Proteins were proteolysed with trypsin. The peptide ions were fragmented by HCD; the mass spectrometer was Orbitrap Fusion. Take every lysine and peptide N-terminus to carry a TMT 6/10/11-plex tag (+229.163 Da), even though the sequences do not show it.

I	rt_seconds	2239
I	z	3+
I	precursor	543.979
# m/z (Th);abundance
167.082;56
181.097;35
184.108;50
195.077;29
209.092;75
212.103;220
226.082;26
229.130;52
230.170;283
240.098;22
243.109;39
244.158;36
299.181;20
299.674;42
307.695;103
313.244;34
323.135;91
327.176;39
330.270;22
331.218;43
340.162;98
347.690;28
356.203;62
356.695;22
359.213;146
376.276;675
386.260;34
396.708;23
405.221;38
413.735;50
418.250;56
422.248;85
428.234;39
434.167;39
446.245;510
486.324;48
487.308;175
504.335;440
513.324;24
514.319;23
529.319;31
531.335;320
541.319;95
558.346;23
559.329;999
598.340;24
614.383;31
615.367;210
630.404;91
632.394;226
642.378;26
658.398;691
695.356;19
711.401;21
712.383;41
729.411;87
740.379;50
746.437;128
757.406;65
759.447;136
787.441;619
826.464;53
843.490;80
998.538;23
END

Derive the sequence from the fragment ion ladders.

Neutral precursor mass: 1628.915 Da, from m/z 543.979 at charge 3+.

y series, C-terminal end first, starting from the mass of water plus a proton (19.018):
y1 376.276: +357.258 = K(+229.16)
y2 504.335: +128.059 = Q
y3 632.394: +128.059 = Q
y4 746.437: +114.043 = N
y5 843.490: +97.053 = P
From the final y ion to the whole peptide (MH+): 786.43 = a gap, not read here

Reading the b ions from the N-terminus, with a proton (1.007) as the start:
b1 359.213: +358.206 = E with the terminal +229.16
b2 446.245: +87.032 = S
b3 559.329: +113.084 = L/I
b4 658.398: +99.069 = V
b5 787.441: +129.043 = E
b7 998.538: +211.097 = tentatively N + P, order unknown
Gap between the last b ion and the whole peptide (MH+, less water): 613.37 = a gap, not read here

The matching sequence is ESIVEPNQQK, which has a calculated mass of 1628.914 Da. Caveat: nothing in these steps tells L from I.

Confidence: 99%
Fragment assignments:
  376.28 y1
  504.34 y2
  632.39 y3
  746.44 y4
  843.49 y5
  422.25 y5^2
  359.21 b1
  446.25 b2
  559.33 b3
  658.40 b4
  787.44 b5
  998.54 b7
  486.32 y2-H2O
  487.31 y2-NH3
  244.16 y2-NH3^2
  614.38 y3-H2O
  615.37 y3-NH3
  729.41 y4-NH3
  826.46 y5-NH3
  413.74 y5-NH3^2
  428.23 b2-H2O
  541.32 b3-H2O
  331.22 a1
  418.25 a2
  531.34 a3
  630.40 a4
  759.45 a5
  184.11 internal-PN-CO
  212.10 internal-PN
  243.11 internal-NQ
  340.16 internal-PNQ
  230.17 cleaved tag